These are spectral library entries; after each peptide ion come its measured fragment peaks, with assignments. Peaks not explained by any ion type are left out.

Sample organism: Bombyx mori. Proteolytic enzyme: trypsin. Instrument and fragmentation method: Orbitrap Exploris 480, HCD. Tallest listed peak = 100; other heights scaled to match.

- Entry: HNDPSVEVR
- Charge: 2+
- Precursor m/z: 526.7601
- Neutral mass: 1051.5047
m=110.071 h=100.0 [imm(H)]
m=112.087 h=1.7 [imm(R-NH3)]
m=158.093 h=5.2 [y1-NH3]
m=169.097 h=2.6 [int(SV-H2O)]
m=175.119 h=23.4 [y1]
m=187.108 h=1.8 [int(SV)]
m=213.087 h=2.1 [int(DP)]
m=224.115 h=2.5 [a2]
m=234.100 h=1.6 [b2-H2O]
m=235.084 h=4.9 [b2-NH3]
m=252.109 h=18.7 [b2]
m=257.162 h=2.2 [y2-NH3]
m=267.109 h=1.6 [b5-H2O++]
m=274.188 h=16.4 [y2]
m=343.700 h=1.6 [y6++]
m=349.125 h=7.8 [b3-H2O]
m=350.112 h=5.2 [b3-NH3]
m=367.137 h=12.8 [b3]
m=517.756 h=2.0 [prec-H2O++]
m=518.251 h=3.7 [prec-NH3++]
m=589.327 h=1.7 [y5]
m=668.376 h=2.3 [y6-H2O]
m=686.385 h=73.0 [y6]
m=779.335 h=2.7 [b7]
m=801.410 h=13.0 [y7]
m=898.431 h=3.2 [y8-NH3]
m=915.457 h=19.3 [y8]
How sure: confident, 99%

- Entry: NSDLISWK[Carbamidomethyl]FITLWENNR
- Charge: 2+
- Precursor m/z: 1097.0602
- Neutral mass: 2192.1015
m=159.092 h=8.6 [imm(W)]
m=174.087 h=4.4 [a2]
m=175.119 h=12.5 [y1]
m=184.072 h=7.6 [b2-H2O]
m=185.056 h=7.0 [b2-NH3]
m=201.123 h=5.2 [int(IS)]
m=202.082 h=84.5 [b2]
m=229.118 h=6.2 [int(DL)]
m=246.123 h=4.4 [int(SW-CO)]
m=272.137 h=2.6 [y2-NH3]
m=274.120 h=3.2 [int(SW)]
m=289.163 h=5.4 [y2]
m=299.100 h=10.1 [b3-H2O]
m=300.081 h=5.6 [b3-NH3]
m=314.208 h=2.9 [int(LIS)]
m=316.152 h=8.4 [int(SDL)]
m=317.110 h=98.1 [b3]
m=372.203 h=5.9 [int(WK[Carbamidomethyl])]
m=386.182 h=4.5 [y3-NH3]
m=402.199 h=16.5 [a4]
m=403.205 h=23.1 [y3]
m=412.183 h=5.8 [b4-H2O]
m=413.168 h=9.7 [b4-NH3]
m=429.234 h=5.3 [int(SDLI)]
m=430.194 h=81.4 [b4]
m=459.238 h=4.8 [int(SWK[Carbamidomethyl])]
m=525.265 h=2.7 [b5-H2O]
m=526.254 h=2.9 [b5-NH3]
m=532.248 h=22.1 [y4]
m=543.278 h=13.8 [b5]
m=606.305 h=5.2 [int(SWK[Carbamidomethyl]F)]
m=612.298 h=6.9 [b6-H2O]
m=630.310 h=8.2 [b6]
m=689.369 h=6.7 [y10++]
m=718.328 h=40.7 [y5]
m=798.383 h=5.2 [b7-H2O]
m=817.405 h=2.6 [y12-NH3++]
m=825.926 h=8.8 [y12++]
m=826.426 h=10.3 [y12++ M+1]
m=831.413 h=22.9 [y6]
m=882.465 h=5.1 [y13++]
m=932.461 h=68.3 [y7]
m=939.012 h=4.0 [y14++]
m=996.514 h=2.5 [y15++]
m=1001.510 h=2.6 [b8]
m=1045.545 h=47.1 [y8]
m=1088.057 h=2.6 [prec-H2O++]
m=1088.552 h=5.4 [prec-NH3++]
m=1120.580 h=2.6 [a9]
m=1131.544 h=4.8 [b9-NH3]
m=1148.579 h=13.7 [b9]
m=1175.597 h=3.5 [y9-NH3]
m=1192.614 h=99.8 [y9]
m=1261.660 h=6.1 [b10]
m=1344.696 h=4.2 [b11-H2O]
m=1377.734 h=61.8 [y10]
m=1563.811 h=35.8 [y11]
m=1632.842 h=4.8 [y12-H2O]
m=1633.829 h=8.0 [y12-NH3]
m=1650.849 h=100.0 [y12]
m=1763.935 h=19.2 [y13]
How sure: fairly confident, 90%

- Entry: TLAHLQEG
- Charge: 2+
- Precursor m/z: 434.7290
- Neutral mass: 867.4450
m=101.071 h=20.8 [imm(Q)]
m=102.055 h=19.1 [imm(E)]
m=110.071 h=18.5 [imm(H)]
m=187.072 h=36.6 [y2-H2O]
m=187.144 h=100.0 [a2]
m=197.129 h=4.9 [b2-H2O]
m=205.082 h=2.4 [y2]
m=215.140 h=11.1 [b2]
m=315.129 h=3.6 [y3-H2O]
m=322.188 h=33.4 [int(LAH)]
m=379.209 h=3.4 [int(HLQ)]
m=388.208 h=4.6 [b7-H2O++]
m=395.240 h=6.6 [a4]
m=423.235 h=13.0 [b4]
m=429.200 h=2.0 [y4-NH3]
m=446.221 h=2.1 [y4]
m=450.243 h=10.5 [int(AHLQ)]
m=508.327 h=2.7 [a5]
m=536.322 h=9.1 [b5]
m=566.258 h=3.7 [y5-NH3]
m=637.299 h=4.4 [y6-NH3]
m=646.370 h=2.2 [b6-H2O]
m=654.322 h=6.4 [y6]
m=664.375 h=5.7 [b6]
How sure: fairly confident, 90%